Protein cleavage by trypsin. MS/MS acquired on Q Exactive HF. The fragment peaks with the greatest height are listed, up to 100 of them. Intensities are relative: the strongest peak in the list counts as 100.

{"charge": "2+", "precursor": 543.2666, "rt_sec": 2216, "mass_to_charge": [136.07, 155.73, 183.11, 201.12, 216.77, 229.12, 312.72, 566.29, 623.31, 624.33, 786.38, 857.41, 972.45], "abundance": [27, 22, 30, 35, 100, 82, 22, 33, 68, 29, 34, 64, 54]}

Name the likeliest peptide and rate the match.
LDAYGEVYR
Certainty: high, 99%

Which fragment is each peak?
566.29  y4
623.31  y5
786.38  y6
857.41  y7
972.45  y8
229.12  b2
201.12  a2
136.07  imm(Y)